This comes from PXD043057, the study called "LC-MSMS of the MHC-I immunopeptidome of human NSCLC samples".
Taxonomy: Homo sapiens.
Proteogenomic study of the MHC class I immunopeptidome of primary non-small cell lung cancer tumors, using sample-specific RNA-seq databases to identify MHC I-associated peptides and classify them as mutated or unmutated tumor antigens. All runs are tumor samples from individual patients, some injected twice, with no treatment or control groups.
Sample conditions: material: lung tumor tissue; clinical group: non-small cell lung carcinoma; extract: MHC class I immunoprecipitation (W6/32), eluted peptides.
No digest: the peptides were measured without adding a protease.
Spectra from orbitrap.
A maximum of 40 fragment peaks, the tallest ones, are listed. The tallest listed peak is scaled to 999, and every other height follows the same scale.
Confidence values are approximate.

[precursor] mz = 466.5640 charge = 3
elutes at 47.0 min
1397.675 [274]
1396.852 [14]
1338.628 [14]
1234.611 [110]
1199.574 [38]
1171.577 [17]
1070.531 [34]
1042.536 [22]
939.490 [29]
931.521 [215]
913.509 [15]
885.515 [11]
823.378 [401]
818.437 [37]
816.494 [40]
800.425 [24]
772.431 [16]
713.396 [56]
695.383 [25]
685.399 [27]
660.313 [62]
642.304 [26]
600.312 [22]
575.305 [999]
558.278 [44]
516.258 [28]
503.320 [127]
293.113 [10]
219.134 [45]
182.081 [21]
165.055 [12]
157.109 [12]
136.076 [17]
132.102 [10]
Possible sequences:
  RRFDPARGMEY (90%)
PTMs: none | Monoisotopic mass: 1396.6670 Da | Precursor error: +2.3 ppm | Intensity explained: 68% | Backbone bonds with an ion: 3 of 10
Interpreted peaks: 136.076 (immonium Y); 157.109 (b2++); 182.081 (y1); 293.113 (y2-H2O); 516.258 (int. RFDP); 558.278 (b4-NH3); 575.305 (b4); 642.304 (int. PARGME); 823.378 (y7); 939.490 (b8-NH3); 1070.531 (b9-NH3); 1199.574 (b10-NH3); 1397.675 (precursor)